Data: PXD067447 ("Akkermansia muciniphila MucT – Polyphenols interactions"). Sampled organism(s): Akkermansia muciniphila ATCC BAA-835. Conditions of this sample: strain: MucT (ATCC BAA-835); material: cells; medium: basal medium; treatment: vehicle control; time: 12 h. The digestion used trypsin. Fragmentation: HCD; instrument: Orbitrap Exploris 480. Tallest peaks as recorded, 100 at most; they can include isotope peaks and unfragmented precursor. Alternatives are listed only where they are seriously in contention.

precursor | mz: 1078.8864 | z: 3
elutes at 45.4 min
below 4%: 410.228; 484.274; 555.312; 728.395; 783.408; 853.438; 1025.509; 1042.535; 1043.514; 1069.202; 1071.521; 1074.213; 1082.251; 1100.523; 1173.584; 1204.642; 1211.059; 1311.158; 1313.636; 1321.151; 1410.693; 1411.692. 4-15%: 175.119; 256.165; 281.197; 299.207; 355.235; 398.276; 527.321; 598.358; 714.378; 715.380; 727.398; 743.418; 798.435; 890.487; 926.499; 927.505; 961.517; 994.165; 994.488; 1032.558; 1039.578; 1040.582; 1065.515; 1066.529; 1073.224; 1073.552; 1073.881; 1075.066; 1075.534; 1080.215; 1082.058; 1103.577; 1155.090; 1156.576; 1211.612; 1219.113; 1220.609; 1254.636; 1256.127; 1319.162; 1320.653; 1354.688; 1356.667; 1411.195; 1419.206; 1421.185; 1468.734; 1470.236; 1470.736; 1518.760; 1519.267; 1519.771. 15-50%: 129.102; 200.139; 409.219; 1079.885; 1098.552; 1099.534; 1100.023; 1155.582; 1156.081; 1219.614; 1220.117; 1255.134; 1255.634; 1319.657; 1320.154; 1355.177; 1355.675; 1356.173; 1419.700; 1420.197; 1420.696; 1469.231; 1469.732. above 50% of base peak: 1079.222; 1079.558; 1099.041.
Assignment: AKVVEAEAQIPMAMAEAFRNGNLGVLDYAR, probability 0.90
Modifications: none
Calculated mass: 3233.6325 Da
Error: +1.5 ppm
Explained intensity: 38%
Bonds covered: 12 of 29
Protein's organism: Akkermansia muciniphila
Peak identities: {"1099.041": "b21-18^2", "1099.534": "b21-18^2 M+1", "1255.134": "y23^2 M+1", "1098.552": "y20^2", "1255.634": "y23^2 M+2", "1155.582": "y21^2 M+1", "1156.081": "y21^2 M+2", "200.139": "b2", "409.219": "y3", "299.207": "b3", "1256.127": "y23^2 M+3", "1254.636": "y23^2", "1354.688": "y25^2", "1039.578": "b10", "1155.090": "y21^2", "926.499": "b9", "1319.162": "y24^2", "1219.113": "y22^2", "527.321": "b5", "1073.881": "parent-17^3 M+2", "398.276": "b4", "1419.206": "y26^2", "727.398": "b7", "1073.552": "parent-17^3 M+1", "1040.582": "b10 M+1", "798.435": "b8", "1156.576": "y21^2 M+3", "598.358": "b6", "927.505": "b9 M+1", "281.197": "b3-18", "1468.734": "y27^2", "175.119": "y1", "1073.224": "parent-17^3", "1411.195": "y26-17^2 M+1", "728.395": "b7 M+1", "1074.213": "parent-17^3 M+3", "1173.584": "y11-18", "783.408": "y14^2", "1410.693": "y26-17^2", "1411.692": "y26-17^2 M+2"}